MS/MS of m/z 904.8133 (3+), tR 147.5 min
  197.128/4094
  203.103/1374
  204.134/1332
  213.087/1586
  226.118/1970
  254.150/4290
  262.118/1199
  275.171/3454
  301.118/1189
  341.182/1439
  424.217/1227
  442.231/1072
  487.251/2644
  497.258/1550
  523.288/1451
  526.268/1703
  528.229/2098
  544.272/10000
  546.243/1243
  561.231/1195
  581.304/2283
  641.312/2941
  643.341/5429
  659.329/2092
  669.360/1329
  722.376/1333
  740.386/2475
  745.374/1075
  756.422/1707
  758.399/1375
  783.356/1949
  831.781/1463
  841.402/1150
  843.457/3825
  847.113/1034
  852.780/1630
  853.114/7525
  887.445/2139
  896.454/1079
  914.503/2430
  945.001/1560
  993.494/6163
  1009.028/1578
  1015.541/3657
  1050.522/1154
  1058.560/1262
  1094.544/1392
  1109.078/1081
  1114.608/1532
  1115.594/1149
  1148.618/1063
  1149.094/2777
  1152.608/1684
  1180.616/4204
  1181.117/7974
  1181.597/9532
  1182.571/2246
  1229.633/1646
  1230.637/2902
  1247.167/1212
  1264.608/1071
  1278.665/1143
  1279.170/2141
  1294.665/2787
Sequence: GVPVGSTVQAIQAM[+15.9949]KDVTASLVGPDAGK, probability 99%
PTMs: oxidation on M14
Chemical formula: C116H198N32O40S
Monoisotopic mass: 2711.4164 Da
Error: +0.6 ppm
Cleavages seen: 13 of 27
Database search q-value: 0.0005
Measured neutral mass: 2711.418 Da
Cleavage: one end was not made by the enzyme
Residues the ladder does not order: G1-V2, G5-K15, T18-A19, P24-D25, G27-K28
Peak annotations: 544.272 [y6], 1181.117 [y24 2+ M+1], 643.341 [y7], 254.150 [b3], 1180.616 [y24 2+], 843.457 [y9], 1015.541 [y11], 275.171 [y3], 487.251 [y5], 1279.170 [y26 2+ M+1], 756.422 [y8], 1229.633 [y13], 852.780 [y26 3+], 1114.608 [y12], 341.182 [internal PVGS], 204.134 [y2], 1278.665 [y26 2+], 442.231 [internal PVGST], 1148.618 [y24-CH4SO 2+]

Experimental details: The sample was prepared from Phormidium sp. OSCR. Sample details: material: cell pellet; treatment: 13C-bicarbonate (2% 13C); setting: stirred photobioreactor, 16:8 h light:dark. Protease for the digest: trypsin. Instrument: Q Exactive, HCD.